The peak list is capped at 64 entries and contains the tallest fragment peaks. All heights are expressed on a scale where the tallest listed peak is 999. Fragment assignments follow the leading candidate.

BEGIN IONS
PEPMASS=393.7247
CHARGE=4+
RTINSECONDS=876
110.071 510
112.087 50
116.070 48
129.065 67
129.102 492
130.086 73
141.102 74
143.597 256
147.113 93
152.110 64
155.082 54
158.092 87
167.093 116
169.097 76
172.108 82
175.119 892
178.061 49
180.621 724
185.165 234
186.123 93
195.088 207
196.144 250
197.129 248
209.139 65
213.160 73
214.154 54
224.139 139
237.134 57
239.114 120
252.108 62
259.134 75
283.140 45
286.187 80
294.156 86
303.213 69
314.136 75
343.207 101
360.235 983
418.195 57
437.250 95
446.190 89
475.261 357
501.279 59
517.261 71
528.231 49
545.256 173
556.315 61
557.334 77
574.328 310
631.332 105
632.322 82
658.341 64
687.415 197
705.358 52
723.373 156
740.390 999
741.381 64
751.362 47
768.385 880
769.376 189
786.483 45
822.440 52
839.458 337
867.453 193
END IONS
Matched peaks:
y3	360.24
y1	175.12
b7-H2O	768.39
y3++	180.62
H immonium	110.07
y4	475.26
y5	574.33
y2-NH3++	143.60
LV-CO internal	185.17
HG internal	195.09
y6	687.42
b8-H2O	867.45
b7-NH3	769.38
b2-H2O	224.14
HG-CO internal	167.09
b6-H2O	631.33
y3-NH3	343.21
b4-H2O	437.25
GK internal	186.12
NHGH internal	446.19
y1-NH3	158.09
GHV internal	294.16
y3-NH3++	172.11
y2-NH3	286.19
LV internal	213.16
y2	303.21
HV-CO internal	209.14
y2++	152.11
NH internal	252.11
y5-H2O	556.32
HV internal	237.13
a2	214.15
R-NH3 immonium	112.09
y7	786.48
Call: QLVNHGHVLVDGKR
Assignment confidence: 99%
Molecular formula: C68H114N24O19
Theoretical neutral mass: 1570.8692 Da
Precursor error: +0.3 ppm
Intensity explained: 65%
Bond coverage: 7 of 13
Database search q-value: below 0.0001
Order not shown by the fragments: Q1-H7

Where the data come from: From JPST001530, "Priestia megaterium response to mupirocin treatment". The sample under study is from Priestia megaterium NBRC 15308 = ATCC 14581. The sample: strain: NBRC 15308 (ATCC 14581). Peptides were generated by digestion with trypsin. Mass spectrometer: Q Exactive.